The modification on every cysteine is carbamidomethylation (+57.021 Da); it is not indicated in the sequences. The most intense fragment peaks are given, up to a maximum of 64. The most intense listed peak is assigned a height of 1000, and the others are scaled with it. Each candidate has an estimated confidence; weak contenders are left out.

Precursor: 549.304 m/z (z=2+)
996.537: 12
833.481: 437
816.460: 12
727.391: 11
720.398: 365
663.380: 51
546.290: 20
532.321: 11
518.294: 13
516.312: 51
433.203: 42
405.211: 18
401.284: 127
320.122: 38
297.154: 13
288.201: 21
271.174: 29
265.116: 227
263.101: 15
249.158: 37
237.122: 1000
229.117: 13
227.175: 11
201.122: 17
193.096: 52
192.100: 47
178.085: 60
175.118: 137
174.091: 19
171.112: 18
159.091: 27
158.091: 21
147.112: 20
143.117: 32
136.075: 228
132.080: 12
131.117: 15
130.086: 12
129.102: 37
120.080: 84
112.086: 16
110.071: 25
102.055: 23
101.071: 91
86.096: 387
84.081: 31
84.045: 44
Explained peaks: 86.096 (immonium L/I); 112.086 (immonium R-NH3); 120.080 (immonium F); 136.075 (immonium Y); 143.117 (LG-CO internal); 158.091 (y1-NH3); 171.112 (LG internal); 175.118 (y1); 201.122 (DI-CO internal); 227.175 (II internal); 229.117 (DI internal); 237.122 (a2); 263.101 (FD internal); 265.116 (b2); 271.174 (y2-NH3); 288.201 (y2); 320.122 (GFD internal); 401.284 (y3); 433.203 (LGFD internal); 516.312 (y4); 663.380 (y5); 720.398 (y6); 816.460 (y7-NH3); 833.481 (y7); 996.537 (y8)
Proposed sequence: TYLGFDIIR
How sure: very high, 99%
Calculated mass: 1096.5917 Da
Source protein: cysteine--tRNA ligase (PHATRDRAFT_26346, B7FUX6)
Species: Phaeodactylum tricornutum
Neutral mass: 1096.593 Da

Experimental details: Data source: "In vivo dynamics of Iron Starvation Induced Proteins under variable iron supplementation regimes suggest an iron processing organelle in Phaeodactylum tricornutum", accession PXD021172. The specimen is from Phaeodactylum tricornutum. Sample details: material: cells. The protease here was trypsin. The data come from Q Exactive Plus.